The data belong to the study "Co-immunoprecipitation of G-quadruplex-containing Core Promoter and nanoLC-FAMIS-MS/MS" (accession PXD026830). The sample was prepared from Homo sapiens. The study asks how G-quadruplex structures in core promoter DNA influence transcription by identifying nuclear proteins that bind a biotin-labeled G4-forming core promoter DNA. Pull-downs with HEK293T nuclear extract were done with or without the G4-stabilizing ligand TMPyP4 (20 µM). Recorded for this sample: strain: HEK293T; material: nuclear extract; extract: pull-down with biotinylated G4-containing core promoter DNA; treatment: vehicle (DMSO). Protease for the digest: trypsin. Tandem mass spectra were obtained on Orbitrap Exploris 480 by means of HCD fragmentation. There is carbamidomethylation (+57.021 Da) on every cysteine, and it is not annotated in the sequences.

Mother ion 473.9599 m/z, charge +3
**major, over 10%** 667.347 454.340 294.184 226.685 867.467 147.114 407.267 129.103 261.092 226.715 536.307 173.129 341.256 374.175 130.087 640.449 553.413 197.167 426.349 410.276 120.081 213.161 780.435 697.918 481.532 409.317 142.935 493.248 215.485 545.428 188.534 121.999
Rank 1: KLVIVSLMELFK
Confidence in the match: 99%
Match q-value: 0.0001
Protein: Nucleolar complex protein 3 homolog (NOC3L, Q8WTT2)
Neutral mass: 1418.858 Da
Fragment ions:
m/z 120.081: imm(F)
m/z 129.103: y1-H2O
m/z 130.087: y1-NH3
m/z 147.114: y1
m/z 213.161: internal LV
m/z 261.092: internal ME
m/z 294.184: y2
m/z 341.256: b3
m/z 374.175: internal LME
m/z 407.267: y3
m/z 426.349: a4
m/z 454.340: b4
m/z 536.307: y4
m/z 553.413: b5
m/z 640.449: b6
m/z 667.347: y5
m/z 780.435: y6
m/z 867.467: y7